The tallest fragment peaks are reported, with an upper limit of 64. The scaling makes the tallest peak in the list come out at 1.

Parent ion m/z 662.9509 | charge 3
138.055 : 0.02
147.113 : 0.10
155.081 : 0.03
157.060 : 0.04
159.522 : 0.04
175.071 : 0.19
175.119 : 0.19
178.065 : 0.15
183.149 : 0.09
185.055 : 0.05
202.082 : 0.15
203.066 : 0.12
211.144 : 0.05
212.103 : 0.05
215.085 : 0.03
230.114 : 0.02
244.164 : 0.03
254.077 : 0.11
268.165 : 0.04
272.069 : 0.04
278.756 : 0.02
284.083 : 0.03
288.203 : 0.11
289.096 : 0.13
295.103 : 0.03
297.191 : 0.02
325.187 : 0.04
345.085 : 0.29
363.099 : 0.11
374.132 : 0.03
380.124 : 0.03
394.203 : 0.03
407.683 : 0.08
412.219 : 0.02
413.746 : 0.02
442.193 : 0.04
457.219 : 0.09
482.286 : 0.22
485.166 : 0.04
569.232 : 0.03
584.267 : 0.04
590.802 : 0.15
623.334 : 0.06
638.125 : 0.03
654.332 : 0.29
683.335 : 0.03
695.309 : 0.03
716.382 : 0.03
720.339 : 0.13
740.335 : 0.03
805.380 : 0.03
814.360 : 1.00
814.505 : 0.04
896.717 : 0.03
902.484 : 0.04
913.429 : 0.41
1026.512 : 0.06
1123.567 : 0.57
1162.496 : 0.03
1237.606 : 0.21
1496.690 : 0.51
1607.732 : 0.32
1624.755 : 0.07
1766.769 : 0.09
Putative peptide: DSC[Carbamidomethyl]QGDSGGPLVC[Carbamidomethyl]GDH[Carbamidomethyl]LR
Assignment confidence: 0.90
Other possibilities: n/a
Modifications: carbamidomethylation on C3, carbamidomethylation on C13 and carbamidomethylation on H16 | Formula: C77H123N27O31S2 | Precursor mass error: -0.6 ppm | Cleavages seen: 14 of 17 | From protein: Kallikrein-6 (KLK6, Q92876) | Location: 191-208 | Protein's organism: Homo sapiens
Ion assignments: y6 = 814.360, y9 = 1123.567, y14 = 1496.690, y7 = 913.429, y15-NH3 = 1607.732, b3-H2O = 345.085, y5 = 654.332, y3 = 482.286, y11 = 1237.606, a2 = 175.071, y1 = 175.119, int(SGG) = 202.082, y10++ = 590.802, int(C[Carbamidomethyl]Q) = 289.096, y13++ = 720.339, b2 = 203.066, b3 = 363.099, y2 = 288.203, int(PL-CO) = 183.149, y7++ = 457.219, y16-H2O = 1766.769, y6++ = 407.683, y15 = 1624.755, y8 = 1026.512, int(PL) = 211.144, int(GGP) = 212.103, b2-H2O = 185.055, int(GPL) = 268.165, int(GGPL) = 325.187, y14-NH3++ = 740.335, int(GP) = 155.081

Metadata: Biological source: Homo sapiens. Conditions of this sample: material: cerebrospinal fluid. The digesting enzyme was trypsin. Mass spectrometer: Q Exactive. The software merged each recognised isotope cluster into one peak at charge 1.